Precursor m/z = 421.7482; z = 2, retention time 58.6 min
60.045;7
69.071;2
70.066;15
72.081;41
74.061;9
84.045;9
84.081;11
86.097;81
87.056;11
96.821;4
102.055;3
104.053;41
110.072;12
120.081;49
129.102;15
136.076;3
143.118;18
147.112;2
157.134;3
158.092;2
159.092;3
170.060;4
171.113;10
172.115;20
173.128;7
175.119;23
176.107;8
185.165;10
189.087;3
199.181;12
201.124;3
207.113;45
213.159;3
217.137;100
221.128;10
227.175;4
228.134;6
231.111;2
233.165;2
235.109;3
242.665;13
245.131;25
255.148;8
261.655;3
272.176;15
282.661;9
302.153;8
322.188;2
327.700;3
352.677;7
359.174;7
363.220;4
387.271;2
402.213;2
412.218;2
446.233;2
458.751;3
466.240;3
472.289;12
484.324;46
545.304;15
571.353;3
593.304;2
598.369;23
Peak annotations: y1+ 175.119; y3+ 387.271; y4+ 484.324; y4++ 242.665; y5+ 598.369; b2+ 245.131; b3+ 359.174; y1-NH3+ 158.092; a2+ 217.137; int(IV-CO) 185.165; int(IV) 213.159; int(LN) 228.134; Imm-P 70.066; Imm-V 72.081; Imm-L/I 86.097; Imm-N 87.056; Imm-M 104.053
Possible sequences:
1) MLNPIVR (90%)
Modifications: none | Elemental formula: C37H67N11O9S | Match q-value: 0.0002 | Source protein: Polyribonucleotide nucleotidyltransferase (pnp, Q8X9M3) | Protein positions: 1-7 | Neutral mass: 841.482 Da

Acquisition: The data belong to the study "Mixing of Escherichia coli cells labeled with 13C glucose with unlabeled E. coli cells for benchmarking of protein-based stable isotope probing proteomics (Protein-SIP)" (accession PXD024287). The sample was obtained from Escherichia coli. The enzyme used for digestion was trypsin. The mass spectrometer used was Q Exactive Plus, with HCD as the fragmentation method.